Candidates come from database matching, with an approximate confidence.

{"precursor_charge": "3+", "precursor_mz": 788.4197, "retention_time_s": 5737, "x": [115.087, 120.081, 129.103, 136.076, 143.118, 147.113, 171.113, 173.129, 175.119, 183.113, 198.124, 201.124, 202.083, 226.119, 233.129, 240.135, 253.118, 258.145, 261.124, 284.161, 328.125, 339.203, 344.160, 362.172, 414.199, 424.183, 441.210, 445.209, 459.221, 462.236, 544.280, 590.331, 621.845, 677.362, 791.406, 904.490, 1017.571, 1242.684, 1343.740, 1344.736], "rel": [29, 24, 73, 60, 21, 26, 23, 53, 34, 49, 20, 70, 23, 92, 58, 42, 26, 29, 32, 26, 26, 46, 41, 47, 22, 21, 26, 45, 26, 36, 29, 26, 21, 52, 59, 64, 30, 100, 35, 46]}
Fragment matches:
| m/z | ion |
|---|---|
| 147.113 | y1 |
| 462.236 | y3 |
| 590.331 | y4 |
| 677.362 | y5 |
| 791.406 | y6 |
| 904.490 | y7 |
| 1017.571 | y8 |
| 1242.684 | y10 |
| 621.845 | y10++ |
| 1343.740 | y11 |
| 201.124 | b2 |
| 258.145 | b3 |
| 459.221 | b5 |
| 129.103 | y1-H2O |
| 445.209 | y3-NH3 |
| 183.113 | b2-H2O |
| 240.135 | b3-H2O |
| 441.210 | b5-H2O |
| 173.129 | a2 |
| 198.124 | PQ-CO internal |
| 202.083 | SN internal |
| 226.119 | PQ internal |
| 233.129 | PY-CO internal |
| 261.124 | PY internal |
| 339.203 | PQI internal |
| 344.160 | PYT-H2O internal |
| 362.172 | PYT internal |
| 136.076 | immonium Y |
| 1344.736 | y11 M+1 |
Potential peptides:
1. LSGSNPYTTVTPQIINSKWEK, 99%
Formula: C106H167N27O34
Mass error: +8.6 ppm
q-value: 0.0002
Protein: Alpha-actinin-4 (Actn4, P57780)
Taxon: Mus musculus

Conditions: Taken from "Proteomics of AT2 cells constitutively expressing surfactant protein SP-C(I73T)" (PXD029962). organism=Mus musculus. Sample conditions: strain: C57BL/6J; material: isolated lung alveolar type 2 cells; genotype: wild type (WT/CreERT). For digestion, trypsin was used. The mass spectrometer used was Q Exactive HF, with HCD as the fragmentation method.